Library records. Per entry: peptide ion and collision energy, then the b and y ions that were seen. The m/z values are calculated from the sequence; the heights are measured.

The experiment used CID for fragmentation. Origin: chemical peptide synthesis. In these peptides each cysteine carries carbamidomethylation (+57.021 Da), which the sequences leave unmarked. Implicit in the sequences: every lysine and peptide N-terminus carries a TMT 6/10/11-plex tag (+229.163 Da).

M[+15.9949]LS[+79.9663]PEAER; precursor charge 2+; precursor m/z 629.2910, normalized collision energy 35
601.294, 100.0 = y5+;
375.199, 14.0 = y3+;
883.383, 8.0 = b5+;
377.206, 5.0 = b1+;
1083.463, 5.0 = b7+;
304.162, 4.0 = y2+;
954.421, 4.0 = b6+;
490.290, 3.0 = b2+;
657.288, 2.0 = b3+;
768.292, 2.0 = y6+;
881.376, 2.0 = y7+

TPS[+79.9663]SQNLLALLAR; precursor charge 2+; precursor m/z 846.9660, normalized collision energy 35
1098.663, 100.0 = y10+;
1265.661, 82.0 = y11+;
331.218, 77.0 = b1+;
1362.714, 52.0 = y12+;
543.361, 19.0 = y5+;
656.445, 18.0 = y6+;
883.572, 17.0 = y8+;
1011.631, 16.0 = y9+;
769.529, 12.0 = y7+;
472.324, 11.0 = y4+;
1150.571, 10.0 = b8+;
359.240, 9.0 = y3+;
682.301, 8.0 = b4+;
1037.487, 7.0 = b7+;
1221.608, 7.0 = b9+;
810.360, 6.0 = b5+;
1334.692, 6.0 = b10+;
633.334, 5.0 = y11++;
924.403, 5.0 = b6+;
1518.813, 5.0 = b12+;
1447.776, 4.0 = b11+;
428.271, 3.0 = b2+;
595.269, 3.0 = b3+;
246.156, 2.0 = y2+

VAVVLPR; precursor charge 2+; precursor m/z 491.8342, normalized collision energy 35
711.497, 100.0 = b5+;
654.430, 87.0 = y6+;
598.413, 69.0 = b4+;
329.239, 40.0 = b1+;
400.276, 28.0 = b2+;
499.344, 28.0 = b3+;
583.393, 20.0 = y5+;
175.119, 15.0 = y1+;
272.172, 15.0 = y2+;
484.324, 13.0 = y4+;
385.256, 7.0 = y3+;
808.549, 5.0 = b6+